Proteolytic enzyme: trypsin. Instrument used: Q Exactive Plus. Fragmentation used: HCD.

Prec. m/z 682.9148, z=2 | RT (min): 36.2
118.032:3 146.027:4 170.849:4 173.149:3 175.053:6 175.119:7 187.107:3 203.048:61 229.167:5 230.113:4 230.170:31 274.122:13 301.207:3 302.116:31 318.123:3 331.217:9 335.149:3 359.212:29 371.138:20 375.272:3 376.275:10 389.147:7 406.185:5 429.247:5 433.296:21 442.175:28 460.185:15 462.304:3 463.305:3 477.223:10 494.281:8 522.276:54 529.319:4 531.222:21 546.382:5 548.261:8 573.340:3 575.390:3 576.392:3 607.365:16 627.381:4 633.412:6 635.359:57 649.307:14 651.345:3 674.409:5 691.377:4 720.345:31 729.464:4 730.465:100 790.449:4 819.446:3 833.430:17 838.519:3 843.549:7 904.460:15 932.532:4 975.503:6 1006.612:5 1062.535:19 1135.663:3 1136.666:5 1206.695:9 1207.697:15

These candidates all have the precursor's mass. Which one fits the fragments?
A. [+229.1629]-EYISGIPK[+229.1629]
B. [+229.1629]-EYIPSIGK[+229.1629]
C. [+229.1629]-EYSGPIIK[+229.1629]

Best fit: B

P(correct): 99%
What each peak is: cleaved tag (230.170); a1 (331.217); b1 (359.212); y1 (376.275); y2 (433.296); a2 (494.281); b2 (522.276); y3 (546.382); a3 (607.365); y4 (633.412); b3 (635.359); y5 (730.465); b5 (819.446); y6 (843.549); b6 (932.532); y7 (1006.612)